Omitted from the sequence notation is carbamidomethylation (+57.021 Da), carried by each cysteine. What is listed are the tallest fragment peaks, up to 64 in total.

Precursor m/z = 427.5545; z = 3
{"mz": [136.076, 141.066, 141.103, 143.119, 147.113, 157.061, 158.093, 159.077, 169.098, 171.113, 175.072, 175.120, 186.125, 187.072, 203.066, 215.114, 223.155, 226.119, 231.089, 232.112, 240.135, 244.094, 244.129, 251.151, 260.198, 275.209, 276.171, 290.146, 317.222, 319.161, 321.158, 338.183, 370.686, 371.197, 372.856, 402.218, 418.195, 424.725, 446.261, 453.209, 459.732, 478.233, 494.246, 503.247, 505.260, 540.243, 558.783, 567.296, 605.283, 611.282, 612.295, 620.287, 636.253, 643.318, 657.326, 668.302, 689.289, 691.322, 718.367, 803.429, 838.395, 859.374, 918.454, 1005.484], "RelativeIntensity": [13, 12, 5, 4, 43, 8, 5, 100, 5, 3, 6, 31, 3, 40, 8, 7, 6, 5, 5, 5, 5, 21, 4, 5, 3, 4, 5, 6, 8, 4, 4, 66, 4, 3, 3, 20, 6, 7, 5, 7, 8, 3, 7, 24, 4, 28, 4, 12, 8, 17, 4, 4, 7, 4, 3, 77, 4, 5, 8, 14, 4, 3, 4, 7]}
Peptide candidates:
#1 FKSDGGDKEGLK (confident, 99%)
Mods: none; Elemental formula: C55H89N15O20; Precursor mass error: +0.7 ppm; Bonds covered: 8 of 11; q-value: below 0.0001; Order not shown by the fragments: G5-K8
Peak annotations:
| m/z | ion |
|---|---|
| 147.113 | y1 |
| 260.198 | y2 |
| 276.171 | b2 |
| 317.222 | y3 |
| 402.218 | y8^2 |
| 446.261 | y4 |
| 459.732 | y9^2 |
| 478.233 | b4 |
| 494.246 | y10-H2O^2 |
| 503.247 | y10^2 |
| 558.783 | y11-NH3^2 |
| 567.296 | y11^2 |
| 689.289 | b7-H2O |
| 803.429 | y8 |
| 918.454 | y9 |
| 1005.484 | y10 |
Probable second peptide in the scan: DAGASDYR, 2+, precursor 427.69. Ions: y1 175.120, b2 187.072, b3 244.094, y2 338.183, y3 453.209, y4 540.243, y5 611.282, y6 668.302

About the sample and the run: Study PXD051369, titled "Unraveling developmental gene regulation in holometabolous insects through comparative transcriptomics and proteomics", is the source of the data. Material from Bombyx mori was analysed. Experimental condition: material: whole animal; time: pupa, day 3 post-pupation; stage: pupa. Digested with trypsin. Recorded with HCD fragmentation (instrument: Orbitrap Exploris 480).